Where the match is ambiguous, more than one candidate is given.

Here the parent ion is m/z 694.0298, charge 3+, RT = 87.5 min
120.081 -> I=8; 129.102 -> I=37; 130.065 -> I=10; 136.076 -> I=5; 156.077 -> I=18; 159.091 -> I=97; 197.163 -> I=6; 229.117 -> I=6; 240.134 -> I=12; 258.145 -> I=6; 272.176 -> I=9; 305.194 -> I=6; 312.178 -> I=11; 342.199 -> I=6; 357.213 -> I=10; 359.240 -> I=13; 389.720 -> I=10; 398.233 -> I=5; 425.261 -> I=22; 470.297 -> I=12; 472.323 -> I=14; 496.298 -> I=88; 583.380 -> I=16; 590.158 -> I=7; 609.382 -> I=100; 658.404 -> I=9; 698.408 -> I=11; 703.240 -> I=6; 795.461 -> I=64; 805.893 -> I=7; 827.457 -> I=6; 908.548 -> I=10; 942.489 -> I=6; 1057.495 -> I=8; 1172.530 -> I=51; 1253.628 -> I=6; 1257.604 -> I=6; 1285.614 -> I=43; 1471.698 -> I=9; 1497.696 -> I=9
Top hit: KEVLLDEDDDLWIALRH (confidence 99%)
Modifications: none; Molecular formula: C93H146N24O30; Theoretical neutral mass: 2079.0637 Da; Mass error: +1.9 ppm; Share of listed intensity explained: 83%; Organism: Homo sapiens; Precursor neutral mass: 2079.068 Da; Residues the ladder does not order: K1-E2
Identified fragments: 156.08 y1, 159.09 W immonium, 229.12 internal-EV, 240.13 b2-H2O, 258.15 b2, 305.19 y5^2+, 312.18 y2, 342.20 internal-EVL, 357.21 b3, 389.72 y6-NH3^2+, 398.23 y6^2+, 425.26 y3, 470.30 b4, 496.30 y4, 583.38 b5, 609.38 y5, 698.41 b6, 795.46 y6, 805.89 y13^2+, 827.46 b7, 908.55 y7, 1057.50 b9, 1172.53 b10, 1253.63 y10, 1285.61 b11, 1471.70 b12, 1497.70 y12

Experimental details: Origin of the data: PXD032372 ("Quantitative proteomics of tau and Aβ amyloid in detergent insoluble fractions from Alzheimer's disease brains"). The biological source of the sample is Homo sapiens. Sample details: material: frontal cortex; clinical group: Alzheimer's disease. The digest was prepared with Lys-N. Mass spectrometer: Orbitrap Eclipse. Fragmentation method: HCD.